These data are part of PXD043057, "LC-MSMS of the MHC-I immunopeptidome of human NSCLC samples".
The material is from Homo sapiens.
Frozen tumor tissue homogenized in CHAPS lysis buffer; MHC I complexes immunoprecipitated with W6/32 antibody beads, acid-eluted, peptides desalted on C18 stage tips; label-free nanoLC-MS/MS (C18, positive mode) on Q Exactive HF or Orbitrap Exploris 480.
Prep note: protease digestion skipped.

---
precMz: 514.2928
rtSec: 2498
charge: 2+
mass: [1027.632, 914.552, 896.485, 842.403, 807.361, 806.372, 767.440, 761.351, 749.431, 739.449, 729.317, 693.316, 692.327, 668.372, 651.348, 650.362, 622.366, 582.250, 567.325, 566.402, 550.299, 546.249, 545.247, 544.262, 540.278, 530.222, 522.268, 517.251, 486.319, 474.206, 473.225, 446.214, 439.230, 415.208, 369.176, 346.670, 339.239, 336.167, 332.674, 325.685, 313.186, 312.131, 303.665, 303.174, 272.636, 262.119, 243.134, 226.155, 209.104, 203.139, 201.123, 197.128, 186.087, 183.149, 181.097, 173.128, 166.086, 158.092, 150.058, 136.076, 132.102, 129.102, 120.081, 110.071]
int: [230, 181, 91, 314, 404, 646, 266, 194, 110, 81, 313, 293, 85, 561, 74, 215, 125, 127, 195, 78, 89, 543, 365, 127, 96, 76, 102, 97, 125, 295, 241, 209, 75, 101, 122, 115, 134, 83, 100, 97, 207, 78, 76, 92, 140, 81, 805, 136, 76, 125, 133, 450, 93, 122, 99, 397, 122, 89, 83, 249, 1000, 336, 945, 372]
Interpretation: KPLNNTVEL - 99%
PTMs: none; Calculated mass: 1026.5710 Da; Precursor error: +0.1 ppm; Explained intensity: 29%; Organism: Homo sapiens
Interpreted peaks:
132.102 y1
226.155 b2
243.134 y2-H2O
325.685 b6-H2O(2+)
339.239 b3
439.230 internal PLNN
540.278 internal PLNNT
550.299 b5-NH3
567.325 b5
650.362 b6-H2O
651.348 b6-NH3
668.372 b6
739.449 a7
749.431 b7-H2O
767.440 b7
896.485 b8